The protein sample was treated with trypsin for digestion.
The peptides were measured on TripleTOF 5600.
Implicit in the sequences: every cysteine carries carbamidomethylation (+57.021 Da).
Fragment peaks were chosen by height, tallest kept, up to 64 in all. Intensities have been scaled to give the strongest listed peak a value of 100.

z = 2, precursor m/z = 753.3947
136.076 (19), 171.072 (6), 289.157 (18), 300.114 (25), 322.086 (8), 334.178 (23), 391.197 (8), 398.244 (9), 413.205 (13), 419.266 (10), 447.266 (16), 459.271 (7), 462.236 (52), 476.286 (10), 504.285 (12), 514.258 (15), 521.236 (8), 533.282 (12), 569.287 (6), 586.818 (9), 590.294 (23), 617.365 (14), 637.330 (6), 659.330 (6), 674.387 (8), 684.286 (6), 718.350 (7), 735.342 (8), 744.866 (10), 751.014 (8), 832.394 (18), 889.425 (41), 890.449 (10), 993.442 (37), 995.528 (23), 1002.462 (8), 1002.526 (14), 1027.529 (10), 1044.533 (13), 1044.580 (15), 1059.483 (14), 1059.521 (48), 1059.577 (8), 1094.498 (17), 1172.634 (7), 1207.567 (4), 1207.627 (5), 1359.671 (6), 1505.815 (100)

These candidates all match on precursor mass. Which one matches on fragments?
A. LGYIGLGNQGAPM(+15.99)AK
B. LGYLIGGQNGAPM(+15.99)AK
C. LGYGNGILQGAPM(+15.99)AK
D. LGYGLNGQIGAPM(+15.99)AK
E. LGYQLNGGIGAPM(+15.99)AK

Answer A: LGYIGLGNQGAPM(+15.99)AK.

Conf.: 99%
Matched peaks: 136.076 immonium Y; 334.178 b3; 391.197 int(GYIG); 419.266 a4; 447.266 b4; 462.236 y4; 476.286 a5; 504.285 b5; 533.282 y5; 586.818 y12^2+; 590.294 y6; 617.365 b6; 674.387 b7; 718.350 y7; 744.866 parent-NH3^2+; 832.394 y8; 889.425 y9; 995.528 y11-CH4SO; 1027.529 b11-NH3; 1044.533 b11; 1059.521 y11; 1359.671 b14